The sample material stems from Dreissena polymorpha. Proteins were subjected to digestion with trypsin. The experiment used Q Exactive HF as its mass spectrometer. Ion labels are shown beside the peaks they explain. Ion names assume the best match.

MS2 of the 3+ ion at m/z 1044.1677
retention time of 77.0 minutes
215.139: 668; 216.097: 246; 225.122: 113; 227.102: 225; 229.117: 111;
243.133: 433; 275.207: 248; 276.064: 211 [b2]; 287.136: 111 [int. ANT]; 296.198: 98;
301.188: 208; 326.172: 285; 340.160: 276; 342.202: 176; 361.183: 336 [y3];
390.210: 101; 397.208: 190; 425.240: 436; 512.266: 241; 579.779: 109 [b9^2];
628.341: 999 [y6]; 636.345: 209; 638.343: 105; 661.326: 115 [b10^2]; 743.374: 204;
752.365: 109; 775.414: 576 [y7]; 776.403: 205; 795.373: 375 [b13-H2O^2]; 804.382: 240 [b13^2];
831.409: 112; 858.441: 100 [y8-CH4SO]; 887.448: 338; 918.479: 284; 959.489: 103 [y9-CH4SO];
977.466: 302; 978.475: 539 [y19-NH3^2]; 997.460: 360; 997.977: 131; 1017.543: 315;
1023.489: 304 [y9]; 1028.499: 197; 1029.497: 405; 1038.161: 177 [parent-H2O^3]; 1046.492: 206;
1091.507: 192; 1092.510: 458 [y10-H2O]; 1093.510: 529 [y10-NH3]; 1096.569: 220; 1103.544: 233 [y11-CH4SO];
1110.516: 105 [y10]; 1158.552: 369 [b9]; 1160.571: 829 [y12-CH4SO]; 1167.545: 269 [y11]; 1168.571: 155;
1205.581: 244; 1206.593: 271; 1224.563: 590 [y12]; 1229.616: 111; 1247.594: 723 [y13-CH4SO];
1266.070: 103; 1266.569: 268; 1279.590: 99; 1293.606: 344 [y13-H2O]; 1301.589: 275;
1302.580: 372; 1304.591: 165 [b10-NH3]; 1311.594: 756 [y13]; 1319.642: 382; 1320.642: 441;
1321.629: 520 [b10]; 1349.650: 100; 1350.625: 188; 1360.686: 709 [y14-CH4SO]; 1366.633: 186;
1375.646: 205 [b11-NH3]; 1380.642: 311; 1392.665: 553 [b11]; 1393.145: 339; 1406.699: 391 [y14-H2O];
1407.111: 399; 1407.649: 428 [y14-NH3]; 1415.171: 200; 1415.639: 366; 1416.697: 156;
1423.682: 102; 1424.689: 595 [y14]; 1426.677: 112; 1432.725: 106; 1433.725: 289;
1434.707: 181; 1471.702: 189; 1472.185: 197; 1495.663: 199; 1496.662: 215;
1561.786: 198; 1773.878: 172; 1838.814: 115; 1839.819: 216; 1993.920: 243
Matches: {"C[Carbamidomethyl]DVDIRK[Carbamyl]DLYANTVLSGGSTM[Oxidation]FPGIADR": 0.90}
Mods: carbamidomethylation on C1, carbamylation on K7 and oxidation on M21; Calculated monoisotopic mass: 3129.4859 Da; Intensity explained: 46%; Bonds covered: 14 of 27; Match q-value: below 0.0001; Order not shown by the fragments: C1-D2, V3-L9, N12-T13, T20-M21, P23-I25, A26-R28